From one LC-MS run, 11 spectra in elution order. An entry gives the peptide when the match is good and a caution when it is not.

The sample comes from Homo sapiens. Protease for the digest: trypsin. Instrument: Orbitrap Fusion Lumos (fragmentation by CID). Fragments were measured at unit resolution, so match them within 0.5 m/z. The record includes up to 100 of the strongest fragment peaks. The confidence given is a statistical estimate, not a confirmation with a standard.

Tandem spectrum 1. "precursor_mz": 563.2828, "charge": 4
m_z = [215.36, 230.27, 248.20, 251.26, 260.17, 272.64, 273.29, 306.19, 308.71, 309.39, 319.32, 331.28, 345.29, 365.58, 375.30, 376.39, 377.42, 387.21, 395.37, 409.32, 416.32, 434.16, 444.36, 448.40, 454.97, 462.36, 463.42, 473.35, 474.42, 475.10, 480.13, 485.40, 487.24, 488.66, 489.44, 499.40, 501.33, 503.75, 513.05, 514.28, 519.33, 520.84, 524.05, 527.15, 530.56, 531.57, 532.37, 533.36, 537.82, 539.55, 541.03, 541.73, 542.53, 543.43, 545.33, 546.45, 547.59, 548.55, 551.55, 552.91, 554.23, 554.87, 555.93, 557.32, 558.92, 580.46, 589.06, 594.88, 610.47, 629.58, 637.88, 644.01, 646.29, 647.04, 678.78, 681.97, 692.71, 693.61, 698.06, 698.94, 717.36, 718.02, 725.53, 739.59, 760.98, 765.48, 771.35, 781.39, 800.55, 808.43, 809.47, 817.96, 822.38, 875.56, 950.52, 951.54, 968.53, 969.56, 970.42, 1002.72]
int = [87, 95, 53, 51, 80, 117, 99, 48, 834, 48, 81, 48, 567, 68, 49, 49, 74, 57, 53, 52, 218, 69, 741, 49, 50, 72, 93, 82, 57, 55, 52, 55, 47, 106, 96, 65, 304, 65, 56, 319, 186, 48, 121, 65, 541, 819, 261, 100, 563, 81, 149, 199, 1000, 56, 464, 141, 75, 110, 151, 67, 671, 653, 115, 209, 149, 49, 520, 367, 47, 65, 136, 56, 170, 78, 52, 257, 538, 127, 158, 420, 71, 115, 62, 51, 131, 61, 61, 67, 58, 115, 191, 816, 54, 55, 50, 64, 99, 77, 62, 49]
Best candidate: (tmt)-RDDNSAAN(deam)NSANEK(tmt)ER
Posterior probability: 90%
Next best: (tmt)-RDDNSAANN(deam)SANEK(tmt)ER, probability 5%
Labelled peaks (first sequence): y8 2+ at 589.06, y9 2+ at 646.29, y10 2+ at 681.97, y11 2+ at 717.36, y12 2+ at 760.98, y13 2+ at 817.96, y14 2+ at 875.56, b2 at 501.33, b3 2+ at 308.71, b8 2+ at 537.82, b9 2+ at 594.88, b15 3+ at 692.71, a2 at 473.35, parent-H2O 4+ at 558.92

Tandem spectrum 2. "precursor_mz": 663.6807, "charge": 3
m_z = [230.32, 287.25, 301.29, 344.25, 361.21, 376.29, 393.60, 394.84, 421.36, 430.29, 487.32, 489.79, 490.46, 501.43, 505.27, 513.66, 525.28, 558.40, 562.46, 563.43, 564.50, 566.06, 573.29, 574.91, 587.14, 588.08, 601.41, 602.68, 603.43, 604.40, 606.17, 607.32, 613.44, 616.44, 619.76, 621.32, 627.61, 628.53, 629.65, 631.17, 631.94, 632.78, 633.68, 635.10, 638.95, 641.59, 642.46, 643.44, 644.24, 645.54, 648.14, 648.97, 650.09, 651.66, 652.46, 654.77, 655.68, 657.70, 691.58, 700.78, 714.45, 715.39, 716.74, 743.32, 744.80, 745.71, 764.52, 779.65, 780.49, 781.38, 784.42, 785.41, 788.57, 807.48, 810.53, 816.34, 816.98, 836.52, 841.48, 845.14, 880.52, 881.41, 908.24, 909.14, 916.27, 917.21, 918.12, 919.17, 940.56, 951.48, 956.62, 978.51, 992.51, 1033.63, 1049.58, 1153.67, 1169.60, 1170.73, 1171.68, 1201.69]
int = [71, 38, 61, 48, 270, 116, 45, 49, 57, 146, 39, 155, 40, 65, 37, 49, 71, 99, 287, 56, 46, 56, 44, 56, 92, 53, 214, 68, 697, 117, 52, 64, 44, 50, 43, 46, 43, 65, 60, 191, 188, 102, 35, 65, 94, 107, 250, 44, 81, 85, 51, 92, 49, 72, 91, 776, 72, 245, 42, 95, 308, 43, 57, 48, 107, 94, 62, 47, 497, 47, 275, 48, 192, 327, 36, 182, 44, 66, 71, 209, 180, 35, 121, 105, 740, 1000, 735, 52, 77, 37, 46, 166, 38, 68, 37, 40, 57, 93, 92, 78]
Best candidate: no reliable match

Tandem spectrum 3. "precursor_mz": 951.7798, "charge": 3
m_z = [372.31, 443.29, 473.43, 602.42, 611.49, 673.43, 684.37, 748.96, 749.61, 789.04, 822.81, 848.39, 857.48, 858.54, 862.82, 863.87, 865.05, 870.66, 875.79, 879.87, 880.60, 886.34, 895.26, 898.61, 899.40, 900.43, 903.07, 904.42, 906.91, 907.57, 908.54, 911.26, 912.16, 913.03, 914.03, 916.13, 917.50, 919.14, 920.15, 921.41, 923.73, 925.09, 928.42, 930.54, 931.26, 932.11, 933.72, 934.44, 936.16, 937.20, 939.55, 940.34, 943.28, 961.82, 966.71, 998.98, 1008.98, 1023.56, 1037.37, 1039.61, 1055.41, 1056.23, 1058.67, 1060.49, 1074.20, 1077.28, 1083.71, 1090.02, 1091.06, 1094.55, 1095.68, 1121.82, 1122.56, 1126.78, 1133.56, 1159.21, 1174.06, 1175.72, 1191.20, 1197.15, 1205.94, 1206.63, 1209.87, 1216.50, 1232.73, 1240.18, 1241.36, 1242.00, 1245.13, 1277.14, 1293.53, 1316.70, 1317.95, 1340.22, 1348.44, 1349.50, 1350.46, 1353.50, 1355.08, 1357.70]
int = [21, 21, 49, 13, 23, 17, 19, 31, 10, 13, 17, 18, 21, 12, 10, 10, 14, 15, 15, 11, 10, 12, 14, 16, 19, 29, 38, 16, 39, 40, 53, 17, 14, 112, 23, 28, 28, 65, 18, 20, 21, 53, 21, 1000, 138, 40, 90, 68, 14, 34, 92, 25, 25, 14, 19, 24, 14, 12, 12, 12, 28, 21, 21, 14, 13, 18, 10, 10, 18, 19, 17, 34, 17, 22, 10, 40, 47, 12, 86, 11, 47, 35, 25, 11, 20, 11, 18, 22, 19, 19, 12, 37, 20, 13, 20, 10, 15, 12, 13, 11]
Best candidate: (tmt)-AAAPAPEEEM(ox)DEC(cam)EQALAAEPK(tmt), carrying a sodium ion in place of a proton (+21.982 Da) at an undetermined site
Posterior probability: 40%
Labelled peaks: y2 at 473.43, y6 at 857.48, y7 at 928.42, y11 2+ at 748.96, y19 2+ at 1205.94, b2 at 372.31, b3 at 443.29, b5 at 611.49, b16 2+ at 998.98, b17 2+ at 1055.41, b20 2+ at 1191.20, y6 isotope at 858.54

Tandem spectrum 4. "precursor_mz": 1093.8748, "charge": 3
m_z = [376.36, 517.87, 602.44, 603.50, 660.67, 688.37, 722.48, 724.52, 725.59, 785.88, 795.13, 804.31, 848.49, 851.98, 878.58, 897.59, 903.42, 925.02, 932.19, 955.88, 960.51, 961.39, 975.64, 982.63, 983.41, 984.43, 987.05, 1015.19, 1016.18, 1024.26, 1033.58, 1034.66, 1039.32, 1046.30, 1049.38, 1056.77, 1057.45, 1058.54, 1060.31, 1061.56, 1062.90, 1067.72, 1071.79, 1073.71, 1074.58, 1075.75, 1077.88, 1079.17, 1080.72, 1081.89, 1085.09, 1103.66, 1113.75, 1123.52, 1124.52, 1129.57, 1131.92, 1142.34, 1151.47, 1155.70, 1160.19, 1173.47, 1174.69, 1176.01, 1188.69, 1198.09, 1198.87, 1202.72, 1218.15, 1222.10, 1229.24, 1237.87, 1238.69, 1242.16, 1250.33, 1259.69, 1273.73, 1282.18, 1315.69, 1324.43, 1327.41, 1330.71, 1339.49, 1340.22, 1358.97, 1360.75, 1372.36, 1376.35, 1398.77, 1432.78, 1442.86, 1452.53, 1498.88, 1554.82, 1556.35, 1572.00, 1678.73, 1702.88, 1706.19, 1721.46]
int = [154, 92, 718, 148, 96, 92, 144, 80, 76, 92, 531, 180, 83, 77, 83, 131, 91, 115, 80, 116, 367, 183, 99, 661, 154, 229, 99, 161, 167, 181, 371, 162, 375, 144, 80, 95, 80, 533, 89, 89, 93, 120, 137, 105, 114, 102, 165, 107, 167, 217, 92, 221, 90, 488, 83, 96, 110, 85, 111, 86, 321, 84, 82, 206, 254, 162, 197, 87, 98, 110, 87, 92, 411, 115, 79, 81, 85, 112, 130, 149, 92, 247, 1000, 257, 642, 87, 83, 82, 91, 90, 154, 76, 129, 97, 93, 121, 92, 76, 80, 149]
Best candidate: (tmt)-SREEIEEEAN(deam)GDIFDIEIGVSDPEK(tmt)
Posterior probability: 80%
Next best: (tmt)-SR(cit)EEIEEEANGDIFDIEIGVSDPEK(tmt), probability 5%
Labelled peaks (first sequence): y1 at 376.36, y5 at 804.31, y7 at 960.51, y8 at 1073.71, y9 at 1202.72, y10 at 1315.69, y15 2+ at 932.19, b12 2+ at 795.13, b13 at 1702.88, b13 2+ at 851.98, b16 2+ at 1039.32, b20 2+ at 1238.69, b21 2+ at 1282.18, b24 2+ at 1452.53, y3 or b3 at 602.44, y6 or y14 2+ at 903.42, b15 2+ or y24-H2O 3+ at 982.63, b22-H2O 2+ or y22-H2O 2+ at 1330.71, y22 2+ or b22 2+ at 1339.49, y7 isotope at 961.39

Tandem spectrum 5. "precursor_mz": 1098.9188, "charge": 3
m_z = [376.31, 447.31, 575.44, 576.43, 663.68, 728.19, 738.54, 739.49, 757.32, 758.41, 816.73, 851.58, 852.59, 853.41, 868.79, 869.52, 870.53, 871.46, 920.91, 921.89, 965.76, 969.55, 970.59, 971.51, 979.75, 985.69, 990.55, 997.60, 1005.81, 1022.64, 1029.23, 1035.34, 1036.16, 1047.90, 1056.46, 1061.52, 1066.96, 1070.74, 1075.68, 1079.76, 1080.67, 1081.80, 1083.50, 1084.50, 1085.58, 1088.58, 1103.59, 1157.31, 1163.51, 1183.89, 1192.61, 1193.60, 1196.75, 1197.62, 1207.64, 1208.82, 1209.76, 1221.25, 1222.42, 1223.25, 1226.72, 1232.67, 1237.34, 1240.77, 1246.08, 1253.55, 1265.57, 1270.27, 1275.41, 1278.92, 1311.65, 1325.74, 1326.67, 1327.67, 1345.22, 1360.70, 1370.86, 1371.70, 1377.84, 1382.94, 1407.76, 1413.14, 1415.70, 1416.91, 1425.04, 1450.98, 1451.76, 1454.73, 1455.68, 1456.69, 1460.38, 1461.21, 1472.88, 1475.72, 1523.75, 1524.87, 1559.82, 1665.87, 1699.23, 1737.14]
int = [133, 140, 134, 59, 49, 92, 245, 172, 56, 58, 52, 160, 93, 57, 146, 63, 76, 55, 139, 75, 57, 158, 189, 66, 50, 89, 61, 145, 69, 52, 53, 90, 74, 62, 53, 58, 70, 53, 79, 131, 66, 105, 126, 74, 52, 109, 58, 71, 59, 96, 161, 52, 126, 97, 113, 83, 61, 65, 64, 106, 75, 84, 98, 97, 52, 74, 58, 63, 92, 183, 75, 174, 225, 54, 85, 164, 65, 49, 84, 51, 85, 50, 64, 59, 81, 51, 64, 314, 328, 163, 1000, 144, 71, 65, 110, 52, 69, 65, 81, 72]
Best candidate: (tmt)-NPNAMLVNLEEPLASTYQ(deam)DILYQAK(tmt)
Posterior probability: 60%
Next best: (tmt)-N(deam)PNAMLVNLEEPLASTYQDILYQAK(tmt), probability 10%; (tmt)-NPNAMLVNLEEPLASTYQDILYQ(deam)AK(tmt), probability 5%; (tmt)-NPNAMLVN(deam)LEEPLASTYQDILYQAK(tmt), probability 5%
Labelled peaks (first sequence): y1 at 376.31, y2 at 447.31, y3 at 575.44, y4 at 738.54, y5 at 851.58, y7 at 1079.76, y10 at 1472.88, y11 at 1559.82, y14 2+ at 920.91, y15 2+ at 985.69, y22 2+ at 1370.86, b5 at 757.32, b6 at 870.53, b7 at 969.55, b8 at 1083.50, b9 at 1196.75, b10 at 1325.74, b11 at 1454.73, b14 2+ at 868.79, b22 2+ at 1360.70, b23 2+ at 1425.04, b24 2+ at 1460.38, b17-H2O 2+ at 1035.34, b23-H2O 2+ at 1415.70, y3 isotope at 576.43, y5 isotope at 852.59, y7 isotope at 1080.67, b8 isotope at 1084.50, b9 isotope at 1197.62

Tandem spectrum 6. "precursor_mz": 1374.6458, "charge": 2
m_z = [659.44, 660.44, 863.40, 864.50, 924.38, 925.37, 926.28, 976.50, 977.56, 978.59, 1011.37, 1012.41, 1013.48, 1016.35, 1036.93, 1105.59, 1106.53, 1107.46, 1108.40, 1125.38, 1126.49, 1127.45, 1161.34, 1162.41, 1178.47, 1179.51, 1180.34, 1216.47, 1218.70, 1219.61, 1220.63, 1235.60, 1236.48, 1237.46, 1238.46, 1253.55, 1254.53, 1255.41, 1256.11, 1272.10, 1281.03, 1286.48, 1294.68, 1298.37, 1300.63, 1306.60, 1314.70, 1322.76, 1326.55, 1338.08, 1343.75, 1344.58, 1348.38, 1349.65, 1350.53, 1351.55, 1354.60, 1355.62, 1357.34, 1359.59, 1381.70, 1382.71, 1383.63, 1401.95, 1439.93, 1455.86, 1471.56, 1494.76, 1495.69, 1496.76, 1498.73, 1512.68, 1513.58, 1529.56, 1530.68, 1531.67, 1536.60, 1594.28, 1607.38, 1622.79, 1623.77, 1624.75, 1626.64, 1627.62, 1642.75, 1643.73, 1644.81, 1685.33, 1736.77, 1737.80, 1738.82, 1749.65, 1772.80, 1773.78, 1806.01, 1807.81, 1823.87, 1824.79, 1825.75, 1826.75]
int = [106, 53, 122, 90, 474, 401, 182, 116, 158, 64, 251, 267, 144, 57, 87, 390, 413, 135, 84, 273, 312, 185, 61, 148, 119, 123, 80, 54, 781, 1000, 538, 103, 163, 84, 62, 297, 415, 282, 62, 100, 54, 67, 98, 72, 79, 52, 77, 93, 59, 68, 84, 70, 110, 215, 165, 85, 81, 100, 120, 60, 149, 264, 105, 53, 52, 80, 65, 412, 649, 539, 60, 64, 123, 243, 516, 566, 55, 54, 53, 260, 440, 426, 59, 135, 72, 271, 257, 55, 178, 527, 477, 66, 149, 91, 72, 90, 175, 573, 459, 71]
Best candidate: (tmt)-DWQGFLELYLQNSPEAC(cam)DYGL at M+1
Posterior probability: 85%
Next best: (tmt)-DWQGFLELYLQN(deam)SPEAC(cam)DYGL, probability 10%; (tmt)-DWQGFLELYLQ(deam)NSPEAC(cam)DYGL, probability 5%
Labelled peaks (first sequence): y8 at 924.38, y9 at 1011.37, y10 at 1125.38, y11 at 1253.55, y13 at 1529.56, y14 at 1642.75, b3 at 659.44, b5 at 863.40, b6 at 976.50, b7 at 1105.59, b8 at 1218.70, b9 at 1381.70, b10 at 1494.76, b11 at 1622.79, b12 at 1736.77, b13 at 1823.87, y11-NH3 at 1236.48, y13-NH3 at 1512.68, b13-H2O at 1806.01, b3 isotope at 660.44, y11-NH3 isotope at 1237.46

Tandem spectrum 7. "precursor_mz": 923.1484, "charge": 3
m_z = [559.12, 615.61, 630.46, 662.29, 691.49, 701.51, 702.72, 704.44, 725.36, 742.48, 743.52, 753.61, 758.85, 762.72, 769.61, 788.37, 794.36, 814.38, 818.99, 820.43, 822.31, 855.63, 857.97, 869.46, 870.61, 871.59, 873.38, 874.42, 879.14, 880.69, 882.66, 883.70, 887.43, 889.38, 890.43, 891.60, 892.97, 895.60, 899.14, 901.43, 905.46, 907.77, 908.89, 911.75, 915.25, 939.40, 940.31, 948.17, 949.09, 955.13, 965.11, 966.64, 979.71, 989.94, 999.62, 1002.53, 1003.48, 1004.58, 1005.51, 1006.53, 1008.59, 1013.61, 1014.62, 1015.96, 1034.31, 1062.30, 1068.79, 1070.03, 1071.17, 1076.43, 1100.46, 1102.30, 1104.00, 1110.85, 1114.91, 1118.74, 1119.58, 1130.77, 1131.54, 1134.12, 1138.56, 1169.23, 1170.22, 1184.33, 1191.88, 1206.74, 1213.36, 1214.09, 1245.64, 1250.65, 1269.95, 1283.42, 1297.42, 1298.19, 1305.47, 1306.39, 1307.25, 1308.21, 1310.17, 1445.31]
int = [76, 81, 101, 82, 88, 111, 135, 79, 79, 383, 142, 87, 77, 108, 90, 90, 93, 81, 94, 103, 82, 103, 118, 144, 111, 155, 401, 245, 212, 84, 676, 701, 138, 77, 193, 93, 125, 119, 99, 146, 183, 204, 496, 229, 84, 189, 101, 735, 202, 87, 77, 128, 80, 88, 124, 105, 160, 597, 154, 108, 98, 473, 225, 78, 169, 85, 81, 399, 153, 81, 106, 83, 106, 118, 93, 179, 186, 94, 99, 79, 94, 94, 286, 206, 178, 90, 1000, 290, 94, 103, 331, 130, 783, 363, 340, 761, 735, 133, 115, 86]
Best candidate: (tmt)-LSTVASTDILATVLEEMPPFPER with a sodium ion in place of a proton (+21.982 Da) (unlocalised)
Posterior probability: 90%
Labelled peaks: y6 at 742.48, y7 at 873.38, y8 at 1002.53, y13 2+ at 769.61, y15 2+ at 882.66, y18 2+ at 1034.31, y22 2+ at 1213.36, b4 at 630.46, b5 at 701.51, b6 at 788.37, b7 at 889.38, b8 at 1004.58, b15 2+ at 883.70, b16 2+ at 948.17, b17 2+ at 1013.61, b18 2+ at 1062.30, b20 2+ at 1184.33, b22 2+ at 1297.42, y6 isotope at 743.52, y7 isotope at 874.42, b8 isotope at 1005.51

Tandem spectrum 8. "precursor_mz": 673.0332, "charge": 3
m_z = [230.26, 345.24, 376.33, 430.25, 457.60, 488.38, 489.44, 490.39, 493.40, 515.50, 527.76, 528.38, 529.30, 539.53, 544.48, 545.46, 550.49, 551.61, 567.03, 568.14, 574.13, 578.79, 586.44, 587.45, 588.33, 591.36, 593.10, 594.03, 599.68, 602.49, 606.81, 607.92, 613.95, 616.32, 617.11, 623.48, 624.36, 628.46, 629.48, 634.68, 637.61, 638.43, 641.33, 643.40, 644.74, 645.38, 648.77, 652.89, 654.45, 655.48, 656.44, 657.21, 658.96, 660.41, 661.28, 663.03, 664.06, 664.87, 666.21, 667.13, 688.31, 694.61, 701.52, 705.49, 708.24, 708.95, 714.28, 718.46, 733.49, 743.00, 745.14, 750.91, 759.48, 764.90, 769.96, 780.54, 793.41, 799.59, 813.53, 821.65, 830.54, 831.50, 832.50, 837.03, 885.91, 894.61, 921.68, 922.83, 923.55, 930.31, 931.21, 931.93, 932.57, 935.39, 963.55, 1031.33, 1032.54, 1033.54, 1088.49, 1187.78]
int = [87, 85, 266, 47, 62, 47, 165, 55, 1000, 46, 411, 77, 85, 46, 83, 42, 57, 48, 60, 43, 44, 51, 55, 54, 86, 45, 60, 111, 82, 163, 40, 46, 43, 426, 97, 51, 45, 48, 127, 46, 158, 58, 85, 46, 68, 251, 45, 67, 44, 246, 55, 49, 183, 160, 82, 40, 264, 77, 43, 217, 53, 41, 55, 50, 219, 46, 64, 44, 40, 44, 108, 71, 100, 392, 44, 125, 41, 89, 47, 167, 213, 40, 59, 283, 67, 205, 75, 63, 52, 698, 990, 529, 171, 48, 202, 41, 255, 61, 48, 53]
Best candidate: (tmt)-DLAMVASDMMVLLK(tmt), carrying a sodium ion in place of a proton (+21.982 Da) at an undetermined site
Posterior probability: 90%
Labelled peaks: y1 at 376.33, y2 at 489.44, y3 at 602.49, y4 at 701.52, y5 at 832.50, y6 at 963.55, y8 at 1187.78, y11 2+ at 745.14, y12 2+ at 780.54, y13 2+ at 837.03, b1 at 345.24, b3 at 529.30, b4 at 660.41, b5 at 759.48, b6 at 830.54, b8 2+ at 527.76, b10 2+ at 658.96, b11 2+ at 708.24, b12 2+ at 764.90, b13 2+ at 821.65, parent-H2O 3+ at 667.13, y2 isotope at 490.39, b4 isotope at 661.28, b6 isotope at 831.50

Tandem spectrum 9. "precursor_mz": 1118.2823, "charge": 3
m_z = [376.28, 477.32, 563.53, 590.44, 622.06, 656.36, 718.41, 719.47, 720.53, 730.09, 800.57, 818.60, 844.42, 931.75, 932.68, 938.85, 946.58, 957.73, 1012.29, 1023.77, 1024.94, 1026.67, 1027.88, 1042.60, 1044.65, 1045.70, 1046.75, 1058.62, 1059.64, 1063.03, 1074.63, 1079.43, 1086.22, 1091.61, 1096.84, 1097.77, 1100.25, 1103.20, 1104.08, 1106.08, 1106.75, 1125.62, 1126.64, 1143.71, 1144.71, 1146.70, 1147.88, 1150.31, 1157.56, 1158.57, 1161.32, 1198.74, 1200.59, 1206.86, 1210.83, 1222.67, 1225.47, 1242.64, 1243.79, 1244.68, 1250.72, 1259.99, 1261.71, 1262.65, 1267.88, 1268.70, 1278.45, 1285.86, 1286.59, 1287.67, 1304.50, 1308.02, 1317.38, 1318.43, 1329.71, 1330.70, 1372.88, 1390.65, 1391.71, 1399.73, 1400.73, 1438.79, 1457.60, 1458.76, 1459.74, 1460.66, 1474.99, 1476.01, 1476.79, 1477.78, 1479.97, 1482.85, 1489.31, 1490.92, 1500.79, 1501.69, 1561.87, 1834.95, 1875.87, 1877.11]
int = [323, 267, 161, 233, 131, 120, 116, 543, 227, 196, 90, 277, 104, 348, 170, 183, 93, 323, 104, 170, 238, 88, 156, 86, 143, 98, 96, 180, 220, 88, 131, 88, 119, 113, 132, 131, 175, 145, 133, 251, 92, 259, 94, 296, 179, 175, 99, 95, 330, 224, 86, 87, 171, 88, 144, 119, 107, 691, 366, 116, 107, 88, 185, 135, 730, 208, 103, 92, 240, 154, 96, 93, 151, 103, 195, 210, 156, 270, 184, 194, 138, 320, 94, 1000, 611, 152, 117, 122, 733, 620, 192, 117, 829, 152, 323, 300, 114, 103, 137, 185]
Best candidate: (tmt)-EVDASLLSVVSFPAFAVEDSQLVELTK(tmt) at M+1
Posterior probability: 98%
Labelled peaks: y1 at 376.28, y2 at 477.32, y3 at 590.44, y4 at 719.47, y5 at 818.60, y6 at 931.75, y7 at 1059.64, y8 at 1146.70, y9 at 1261.71, y15 at 1875.87, y15 2+ at 938.85, y16 2+ at 1012.29, b6 at 844.42, b7 at 957.73, b8 at 1044.65, b9 at 1143.71, b10 at 1242.64, b11 at 1329.71, b12 at 1476.79, b22 2+ at 1267.88, b23 2+ at 1317.38, y5-H2O at 800.57, y7-NH3 at 1042.60, b8-H2O at 1026.67, b9-H2O at 1125.62, b12-H2O at 1458.76, b26-H2O 2+ at 1479.97, b24-H2O 2+ or y10-H2O at 1372.88, y10 or y24 2+ at 1390.65, y4 isotope at 720.53, y6 isotope at 932.68, b8 isotope at 1045.70, b9-H2O isotope at 1126.64, b9 isotope at 1144.71, y8 isotope at 1147.88, b10 isotope at 1243.79, y9 isotope at 1262.65, b12-H2O isotope at 1459.74, b12 isotope at 1477.78

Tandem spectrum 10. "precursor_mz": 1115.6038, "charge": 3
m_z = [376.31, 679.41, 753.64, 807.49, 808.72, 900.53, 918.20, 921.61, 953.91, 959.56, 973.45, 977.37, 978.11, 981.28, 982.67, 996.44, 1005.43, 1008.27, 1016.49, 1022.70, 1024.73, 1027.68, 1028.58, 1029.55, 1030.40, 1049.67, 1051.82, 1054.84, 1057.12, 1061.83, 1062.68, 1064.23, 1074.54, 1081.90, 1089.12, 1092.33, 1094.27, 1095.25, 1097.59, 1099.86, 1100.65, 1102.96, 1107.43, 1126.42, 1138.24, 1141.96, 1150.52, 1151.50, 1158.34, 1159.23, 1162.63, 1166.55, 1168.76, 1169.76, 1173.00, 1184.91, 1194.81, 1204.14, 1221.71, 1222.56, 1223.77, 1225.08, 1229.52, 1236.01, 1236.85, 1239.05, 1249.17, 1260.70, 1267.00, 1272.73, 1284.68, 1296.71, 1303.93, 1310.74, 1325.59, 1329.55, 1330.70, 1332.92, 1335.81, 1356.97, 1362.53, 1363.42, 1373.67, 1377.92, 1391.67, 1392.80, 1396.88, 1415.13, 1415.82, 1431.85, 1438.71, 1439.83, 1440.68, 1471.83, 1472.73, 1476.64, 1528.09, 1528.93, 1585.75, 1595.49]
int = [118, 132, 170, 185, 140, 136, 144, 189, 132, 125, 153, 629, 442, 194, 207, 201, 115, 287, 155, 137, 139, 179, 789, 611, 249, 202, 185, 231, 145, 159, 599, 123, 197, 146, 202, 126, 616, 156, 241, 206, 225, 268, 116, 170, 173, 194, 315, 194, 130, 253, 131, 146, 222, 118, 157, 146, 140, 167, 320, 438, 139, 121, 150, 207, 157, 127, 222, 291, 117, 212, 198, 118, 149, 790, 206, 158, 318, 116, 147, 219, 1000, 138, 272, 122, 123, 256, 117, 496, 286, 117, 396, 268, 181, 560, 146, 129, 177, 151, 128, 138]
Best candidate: (tmt)-APEIIFQPSLIGEEQAGIAETLQ(deam)YILDR
Posterior probability: 70%
Next best: (tmt)-APEIIFQPSLIGEEQAGIAETLQYILDR at M+1, probability 15%
Labelled peaks (first sequence): y5 at 679.41, y7 at 921.61, y8 at 1022.70, y10 at 1222.56, y11 at 1335.81, y12 at 1392.80, y17 2+ at 953.91, y21 2+ at 1159.23, y23 2+ at 1296.71, b5 at 753.64, b6 at 900.53, b7 at 1028.58, b10 at 1325.59, b11 at 1438.71, b16 2+ at 977.37, b24 2+ at 1415.13, b25 2+ at 1471.83, b27 2+ at 1585.75, b17 2+ or y8-NH3 at 1005.43, b19 2+ or a8 at 1097.59, b7 isotope at 1029.55, b11 isotope at 1439.83

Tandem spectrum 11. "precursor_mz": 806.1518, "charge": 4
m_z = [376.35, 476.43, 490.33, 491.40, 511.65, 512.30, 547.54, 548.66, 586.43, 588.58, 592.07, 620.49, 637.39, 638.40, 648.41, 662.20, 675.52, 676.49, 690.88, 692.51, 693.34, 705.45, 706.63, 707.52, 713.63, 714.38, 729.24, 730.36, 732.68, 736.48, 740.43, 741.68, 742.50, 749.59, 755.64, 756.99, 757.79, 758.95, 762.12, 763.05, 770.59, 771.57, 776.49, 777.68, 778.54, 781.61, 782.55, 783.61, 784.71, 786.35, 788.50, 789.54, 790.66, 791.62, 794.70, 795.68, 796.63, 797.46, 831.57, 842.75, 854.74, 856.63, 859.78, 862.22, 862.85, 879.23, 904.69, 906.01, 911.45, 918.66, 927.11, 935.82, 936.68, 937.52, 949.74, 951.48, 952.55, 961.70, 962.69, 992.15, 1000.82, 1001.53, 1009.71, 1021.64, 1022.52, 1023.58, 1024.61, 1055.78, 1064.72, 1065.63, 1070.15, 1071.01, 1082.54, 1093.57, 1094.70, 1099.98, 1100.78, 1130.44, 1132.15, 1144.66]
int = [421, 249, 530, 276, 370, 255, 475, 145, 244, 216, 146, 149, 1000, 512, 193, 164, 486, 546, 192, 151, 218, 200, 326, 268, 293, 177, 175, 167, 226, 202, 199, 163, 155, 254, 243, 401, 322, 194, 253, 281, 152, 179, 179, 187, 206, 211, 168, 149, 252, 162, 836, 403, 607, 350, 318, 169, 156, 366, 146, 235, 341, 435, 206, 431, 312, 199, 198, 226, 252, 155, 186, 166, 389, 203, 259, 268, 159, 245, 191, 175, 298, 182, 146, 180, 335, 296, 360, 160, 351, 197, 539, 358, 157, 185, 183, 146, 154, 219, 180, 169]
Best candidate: (tmt)-TDVC(cam)VFAAQEDLETMQAFAQ(deam)VFNK(tmt)
Posterior probability: 50%
Next best: (tmt)-TDVC(cam)VFAAQEDLETMQ(deam)AFAQVFNK(tmt), probability 20%; (tmt)-TDVC(cam)VFAAQ(deam)EDLETMQAFAQVFNK(tmt), probability 10%
Labelled peaks (first sequence): y1 at 376.35, y2 at 490.33, y3 at 637.39, y4 at 736.48, y13 2+ at 879.23, y17 2+ at 1100.78, b4 at 705.45, b6 at 951.48, b7 at 1022.52, b8 at 1093.57, b13 2+ at 854.74, b17 2+ at 1070.15, y14 2+ or y6 at 936.68, y3 isotope at 638.40, b6 isotope at 952.55